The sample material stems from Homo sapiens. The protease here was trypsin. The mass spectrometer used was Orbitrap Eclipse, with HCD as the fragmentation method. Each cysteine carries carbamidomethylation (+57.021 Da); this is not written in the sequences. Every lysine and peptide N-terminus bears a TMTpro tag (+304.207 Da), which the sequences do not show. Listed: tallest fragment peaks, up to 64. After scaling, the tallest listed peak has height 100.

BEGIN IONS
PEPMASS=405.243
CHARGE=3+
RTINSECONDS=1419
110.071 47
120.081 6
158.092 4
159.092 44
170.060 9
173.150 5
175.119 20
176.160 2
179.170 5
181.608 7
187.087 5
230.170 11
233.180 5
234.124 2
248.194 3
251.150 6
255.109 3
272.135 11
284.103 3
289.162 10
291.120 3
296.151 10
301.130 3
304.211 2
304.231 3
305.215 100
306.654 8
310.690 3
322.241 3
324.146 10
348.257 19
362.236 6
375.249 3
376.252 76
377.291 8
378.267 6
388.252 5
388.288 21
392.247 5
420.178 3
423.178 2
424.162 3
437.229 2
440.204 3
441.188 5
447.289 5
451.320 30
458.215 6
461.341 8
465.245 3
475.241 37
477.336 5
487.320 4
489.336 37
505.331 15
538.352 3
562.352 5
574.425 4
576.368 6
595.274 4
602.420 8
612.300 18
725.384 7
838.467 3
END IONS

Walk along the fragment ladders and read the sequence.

For precursor m/z 405.243 and charge 3+: neutral mass 1212.707 Da.

y ladder, starting at 19.018 for water plus a proton, read from the C-terminus:
y1 175.119: +156.101 = R
y2 289.162: +114.043 = N
y3 475.241: +186.079 = W
y4 612.300: +137.059 = H
y5 725.384: +113.084 = L/I
y6 838.467: +113.083 = L/I
From the final y ion to the full peptide (MH+): 375.25 = A with the terminal +304.21

b fragments, read from the N-terminus, starting with one proton (1.007):
b1 376.252: +375.245 = A with the terminal +304.21
b2 489.336: +113.084 = L/I
b3 602.420: +113.084 = L/I

It matches ALLHWNR, which is 1212.705 Da by calculation. The ladders do not distinguish L from I.

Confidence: confident, 99%
Fragment assignments: 175.119 y1; 289.162 y2; 475.241 y3; 612.300 y4; 306.654 y4++; 725.384 y5; 838.467 y6; 376.252 b1; 489.336 b2; 602.420 b3; 158.092 y1-NH3; 272.135 y2-NH3; 458.215 y3-NH3; 595.274 y4-NH3; 348.257 a1; 461.341 a2; 574.425 a3; 251.150 int(LH); 296.151 int(HW-CO); 301.130 int(WN); 324.146 int(HW); 437.229 int(LHW); 110.071 imm(H); 159.092 imm(W); 305.215 tag ion